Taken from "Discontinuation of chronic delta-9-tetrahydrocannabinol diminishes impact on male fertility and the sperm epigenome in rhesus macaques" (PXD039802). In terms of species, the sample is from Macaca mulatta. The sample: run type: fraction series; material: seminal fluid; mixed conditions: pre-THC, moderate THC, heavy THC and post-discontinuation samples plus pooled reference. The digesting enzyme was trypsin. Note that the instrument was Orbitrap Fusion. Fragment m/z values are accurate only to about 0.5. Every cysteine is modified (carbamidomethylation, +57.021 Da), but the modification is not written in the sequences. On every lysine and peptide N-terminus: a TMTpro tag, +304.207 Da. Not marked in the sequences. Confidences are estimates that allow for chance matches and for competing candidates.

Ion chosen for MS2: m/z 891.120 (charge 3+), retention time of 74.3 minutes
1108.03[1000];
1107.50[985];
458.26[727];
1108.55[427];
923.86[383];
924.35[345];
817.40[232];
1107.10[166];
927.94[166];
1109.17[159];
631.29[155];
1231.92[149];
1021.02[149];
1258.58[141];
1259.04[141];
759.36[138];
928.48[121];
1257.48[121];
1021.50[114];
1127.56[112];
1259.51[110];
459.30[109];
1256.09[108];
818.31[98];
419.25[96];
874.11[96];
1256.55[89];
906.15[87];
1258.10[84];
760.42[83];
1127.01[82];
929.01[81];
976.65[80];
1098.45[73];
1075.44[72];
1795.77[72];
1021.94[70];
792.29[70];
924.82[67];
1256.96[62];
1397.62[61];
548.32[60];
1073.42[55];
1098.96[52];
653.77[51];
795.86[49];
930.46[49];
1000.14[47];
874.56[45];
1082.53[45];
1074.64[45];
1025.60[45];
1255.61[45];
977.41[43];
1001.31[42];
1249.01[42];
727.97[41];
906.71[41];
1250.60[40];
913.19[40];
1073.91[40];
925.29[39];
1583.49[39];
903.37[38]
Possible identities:
1. NPDADKGPWCFTTDPSVR - 0.90
Intensity explained: 35%; Bonds covered: 7 of 17; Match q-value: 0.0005; From protein: Plasminogen (PLG, P12545); Protein positions: 428-445; Neutral mass: 2670.338 Da; Residues whose order the peaks leave open: P2-D3, A4-D5, K6-G7, P8-W9, C10-D14, P15-V17
Marked peaks:
y4	458.26
y9	1082.53
y13++	927.94
y15++	1021.02
y17++	1127.01
b1	419.25
b3	631.29
b5	817.40
b7++	653.77
b14++	1108.03
b17++	1249.01
y10-H2O	1250.60
y14-H2O++	976.65
y4 isotope	459.30
b5 isotope	818.31